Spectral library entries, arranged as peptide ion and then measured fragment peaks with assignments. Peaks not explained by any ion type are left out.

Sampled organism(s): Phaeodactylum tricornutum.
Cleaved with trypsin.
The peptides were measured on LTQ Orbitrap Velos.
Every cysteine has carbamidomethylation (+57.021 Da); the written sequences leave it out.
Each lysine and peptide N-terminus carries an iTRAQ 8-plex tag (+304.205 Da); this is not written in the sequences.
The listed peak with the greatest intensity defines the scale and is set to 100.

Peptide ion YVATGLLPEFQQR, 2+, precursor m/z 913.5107
• 136.08: 16.1 imm. Y
• 158.09: 7.8 y(1)-NH3+
• 175.12: 48.4 y(1)+
• 199.11: 6.3 int PE-CO
• 227.10: 28.2 int PE
• 276.13: 8.1 int FQ
• 286.15: 17.0 y(2)-NH3+
• 303.18: 10.5 y(2)+
• 343.20: 6.3 int ATGL
• 374.17: 17.0 int PEF
• 414.21: 8.0 y(3)-NH3+
• 431.23: 6.2 y(3)+
• 440.28: 36.3 a(1)+
• 468.27: 100.0 b(1)+
• 502.23: 16.3 int PEFQ
• 539.35: 9.5 a(2)+
• 567.34: 29.9 b(2)+
• 578.31: 35.3 y(4)+
• 630.29: 12.2 int PEFQQ
• 638.38: 16.4 b(3)+
• 787.37: 36.6 y(6)-NH3+
• 796.45: 20.1 b(5)+
• 804.40: 50.8 y(6)+
• 900.46: 7.2 y(7)-NH3+
• 909.53: 15.3 b(6)+
• 917.49: 17.7 y(7)+
• 1022.62: 6.1 b(7)+
• 1030.55: 8.0 y(8)+
• 1087.59: 26.3 y(9)+
• 1188.64: 24.6 y(10)+
• 1259.67: 46.8 y(11)+
• 1358.74: 49.1 y(12)+
Posterior probability: 0.99

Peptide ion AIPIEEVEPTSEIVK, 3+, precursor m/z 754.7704
• 102.06: 18.8 imm. E
• 171.11: 8.4 int PT-CO
• 199.11: 12.9 int PT
• 217.08: 6.0 int SE
• 259.09: 9.5 int EE
• 305.21: 14.6 cleaved tag
• 340.19: 14.8 int PIE
• 376.24: 26.3 b(1)+
• 415.18: 10.4 int EPTS
• 451.31: 77.4 y(1)+
• 461.34: 6.5 a(2)+
• 469.23: 16.3 int PIEE
• 489.33: 100.0 b(2)+
• 528.26: 6.6 int PTSEI
• 539.33: 16.1 y(7)++
• 550.38: 53.0 y(2)+
• 663.47: 23.8 y(3)+
• 699.47: 18.3 b(4)+
• 792.51: 10.9 y(4)+
• 828.51: 21.3 b(5)+
• 879.55: 14.6 y(5)+
• 957.55: 54.3 b(6)+
• 980.60: 9.3 y(6)+
• 1056.62: 17.9 b(7)+
• 1059.62: 4.8 y(7)-H2O+
• 1077.64: 46.1 y(7)+
• 1185.66: 46.5 b(8)+
• 1206.69: 4.8 y(8)+
Posterior probability: 0.99